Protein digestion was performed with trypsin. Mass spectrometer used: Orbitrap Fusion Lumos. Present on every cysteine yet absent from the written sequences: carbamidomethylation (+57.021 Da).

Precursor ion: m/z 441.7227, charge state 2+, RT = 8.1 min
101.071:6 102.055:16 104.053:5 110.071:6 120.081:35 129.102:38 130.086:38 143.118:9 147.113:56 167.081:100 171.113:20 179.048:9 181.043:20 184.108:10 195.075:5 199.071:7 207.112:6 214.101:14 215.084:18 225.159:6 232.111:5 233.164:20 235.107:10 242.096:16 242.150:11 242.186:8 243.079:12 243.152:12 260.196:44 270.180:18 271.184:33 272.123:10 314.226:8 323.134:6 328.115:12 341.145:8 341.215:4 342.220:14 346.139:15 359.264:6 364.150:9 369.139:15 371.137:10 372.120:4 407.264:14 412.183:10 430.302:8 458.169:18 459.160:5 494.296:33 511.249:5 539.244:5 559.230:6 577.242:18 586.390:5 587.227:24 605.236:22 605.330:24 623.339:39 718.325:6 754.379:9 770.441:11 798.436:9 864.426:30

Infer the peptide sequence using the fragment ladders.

Precursor record: m/z 441.7227 | charge 2+ | neutral mass 881.431 Da.

The y ladder begins at 19.018 (water plus a proton) and is read from the C-terminus:
y1 147.113: +128.095 = K
y2 260.196: +113.083 = L/I
y3 407.264: +147.068 = F
y4 494.296: +87.032 = S
y5 623.339: +129.043 = E
y6 754.379: +131.040 = M
The last y ion falls 128.06 short of MH+, which corresponds to Q

The peptide matched here is QMESFLK; its mass is calculated as 881.432 Da. These steps cannot tell L from I.

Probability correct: 0.99
Matched peaks: 147.113: y1; 260.196: y2; 623.339: y5; 130.086: y1-17; 129.102: y1-18; 120.081: imm. F; 494.296: y4; 605.330: y5-18; 605.236: b5-18; 458.169: b4-18; 102.055: imm. E; 242.096: b2-18; 346.139: ESF-18 internal; 407.264: y3; 243.079: b2-17; 371.137: b3-18; 754.379: y6; 364.150: ESF internal; 242.186: y2-18; 718.325: b6-18; 101.071: a1; 104.053: imm. M; 232.111: a2; 372.120: b3-17